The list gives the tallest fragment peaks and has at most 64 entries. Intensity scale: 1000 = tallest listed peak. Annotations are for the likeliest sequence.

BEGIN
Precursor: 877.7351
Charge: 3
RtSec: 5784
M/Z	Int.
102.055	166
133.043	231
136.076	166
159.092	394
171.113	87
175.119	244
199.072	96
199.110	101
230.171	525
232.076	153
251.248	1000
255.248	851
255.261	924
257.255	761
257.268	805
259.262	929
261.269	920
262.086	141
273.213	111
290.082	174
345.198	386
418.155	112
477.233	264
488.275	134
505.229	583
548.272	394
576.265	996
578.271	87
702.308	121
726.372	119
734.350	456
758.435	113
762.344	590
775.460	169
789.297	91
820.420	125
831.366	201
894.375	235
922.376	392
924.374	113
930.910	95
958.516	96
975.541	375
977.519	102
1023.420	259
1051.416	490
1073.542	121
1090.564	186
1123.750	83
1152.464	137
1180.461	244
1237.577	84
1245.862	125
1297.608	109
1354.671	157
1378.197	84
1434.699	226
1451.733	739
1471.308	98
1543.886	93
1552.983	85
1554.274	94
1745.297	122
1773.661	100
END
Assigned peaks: 175.119 [y1], 775.460 [y4], 975.541 [y6], 488.275 [y6(2+)], 1090.564 [y7], 1354.671 [y9], 1451.733 [y10], 726.372 [y10(2+)], 345.198 [b1], 505.229 [b2], 576.265 [b3], 762.344 [b4], 922.376 [b5], 1051.416 [b6], 1180.461 [b7], 758.435 [y4-NH3], 958.516 [y6-NH3], 1073.542 [y7-NH3], 1434.699 [y10-NH3], 477.233 [a2], 548.272 [a3], 734.350 [a4], 894.375 [a5], 1023.420 [a6], 1152.464 [a7], 171.113 [int(PT-CO)], 199.110 [int(PT)], 232.076 [int(C(+57.02)A)], 262.086 [int(C(+57.02)E-CO)], 290.082 [int(C(+57.02)E)], 418.155 [int(C(+57.02)AW)], 102.055 [immonium E], 133.043 [immonium C(cam)], 136.076 [immonium Y], 159.092 [immonium W], 230.171 [cleaved tag]
Call: (+229.16)-DC(+57.02)AWC(+57.02)EEPTYDAENK(+229.16)ER [confident, 99%]
PTMs: a TMT 6/10/11-plex tag on the N-terminus, carbamidomethylation on C2, carbamidomethylation on C5 and a TMT 6/10/11-plex tag on K15
Chemical formula: C105[13C]8H169N27[15N]2O39S2
Calculated monoisotopic mass: 2630.1783 Da
Error: +2.0 ppm
Bond coverage: 12 of 16
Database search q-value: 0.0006
Protein match: Integrin beta (MGAL_10B081460, A0A8B6DS00)
Protein's organism: Mytilus galloprovincialis
Observed mass: 2630.183 Da
Residues whose order the peaks leave open: T9-Y10, A12-E13, N14-E16

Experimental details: Sample from Mytilus galloprovincialis. Recorded for this sample: material: oocytes; multiplexed conditions: seawater control, DMSO 1.5 M, ethylene glycol 1.5 M, each cryoprotectant with flash freezing or monitored slow freezing; fraction: 2. Peptides were generated by digestion with trypsin. The peptides were measured on LTQ Orbitrap Elite.